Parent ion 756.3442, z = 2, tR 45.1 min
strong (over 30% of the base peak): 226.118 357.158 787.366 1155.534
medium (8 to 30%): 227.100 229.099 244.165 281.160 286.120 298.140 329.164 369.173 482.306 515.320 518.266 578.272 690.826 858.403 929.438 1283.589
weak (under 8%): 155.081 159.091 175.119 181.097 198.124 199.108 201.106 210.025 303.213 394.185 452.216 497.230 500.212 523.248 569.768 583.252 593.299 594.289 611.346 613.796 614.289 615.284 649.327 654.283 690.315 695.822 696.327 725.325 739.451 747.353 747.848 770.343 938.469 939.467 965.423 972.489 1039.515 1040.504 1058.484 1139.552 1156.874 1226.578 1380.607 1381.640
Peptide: MPGAPEAAPGDGAGASR
ID confidence: near certain, 99%
PTMs: none | Formula: C61H98N20O23S | Theoretical neutral mass: 1510.6834 Da | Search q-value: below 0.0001 | Source protein: Rho-associated protein kinase (Rock2, A0A8C2MBP2) | Residues: 10-26 | Precursor neutral mass: 1510.674 Da
Marked peaks:
| m/z | ion |
|---|---|
| 1155.53 | y13 |
| 787.37 | y9 |
| 357.16 | b4 |
| 226.12 | int(PGA) |
| 329.16 | a4 |
| 518.27 | y6 |
| 690.83 | y16^2 |
| 578.27 | y13^2 |
| 858.40 | y10 |
| 929.44 | y11 |
| 286.12 | b3 |
| 1283.59 | y15 |
| 298.14 | int(APE) |
| 229.10 | b2 |
| 227.10 | int(PE) |
| 369.17 | int(APEA) |
| 1058.48 | y12 |
| 725.33 | b8 |
| 155.08 | int(PG) |
| 201.11 | a2 |
| 654.28 | b7 |
| 583.25 | b6 |
| 1226.58 | y14 |
| 175.12 | y1 |
| 613.80 | y14^2 |
| 199.11 | int(PE-CO) |
| 523.25 | int(PGAPEA) |
| 615.28 | y7-H2O |
| 690.32 | y8 |
| 770.34 | y9-NH3 |
| 394.19 | y9^2 |

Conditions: The sample was prepared from Cricetulus griseus. Proteins were subjected to digestion with trypsin. Run on Orbitrap Eclipse, fragmented with HCD.